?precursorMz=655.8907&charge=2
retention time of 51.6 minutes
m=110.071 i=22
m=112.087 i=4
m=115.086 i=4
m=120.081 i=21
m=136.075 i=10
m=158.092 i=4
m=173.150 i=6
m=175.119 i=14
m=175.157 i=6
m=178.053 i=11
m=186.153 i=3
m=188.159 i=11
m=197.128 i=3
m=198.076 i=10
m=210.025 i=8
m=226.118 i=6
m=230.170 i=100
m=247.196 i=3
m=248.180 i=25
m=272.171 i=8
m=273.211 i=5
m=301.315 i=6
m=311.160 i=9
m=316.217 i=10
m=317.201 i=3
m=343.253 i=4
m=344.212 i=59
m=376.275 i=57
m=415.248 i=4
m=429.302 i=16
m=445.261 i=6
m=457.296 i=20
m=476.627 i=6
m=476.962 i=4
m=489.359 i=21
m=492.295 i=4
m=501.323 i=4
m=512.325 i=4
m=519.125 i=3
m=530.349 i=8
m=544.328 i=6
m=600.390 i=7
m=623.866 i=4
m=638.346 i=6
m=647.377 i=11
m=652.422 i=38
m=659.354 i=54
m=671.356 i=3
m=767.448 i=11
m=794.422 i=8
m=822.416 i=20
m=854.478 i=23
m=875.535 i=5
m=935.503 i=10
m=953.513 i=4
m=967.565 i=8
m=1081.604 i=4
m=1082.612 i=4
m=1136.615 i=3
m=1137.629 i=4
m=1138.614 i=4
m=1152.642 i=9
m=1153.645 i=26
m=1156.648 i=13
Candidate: [TMT6plex]-NISDYLK[TMT6plex] - 50%; else [TMT6plex]-NLSDYIK[TMT6plex] - 50%
These differ only by I and L, which have the same mass.
Measured neutral mass: 1309.767 Da
Peak labels for the leading candidate:
- 376.275: y1 +K[TMT6plex]
- 489.359: y2 +L
- 652.422: y3 +Y
- 767.448: y4 +D
- 854.478: y5 +S
- 967.565: y6 +I
- 344.212: b1 +[TMT6plex]-N
- 457.296: b2 +I
- 544.328: b3 +S
- 659.354: b4 +D
- 822.416: b5 +Y
- 935.503: b6 +L
- 316.217: a1
- 429.302: a2
- 794.422: a5
- 647.377: p-NH3++
- 136.075: imm. Y
- 230.170: tag ion

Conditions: Digestion protease: trypsin.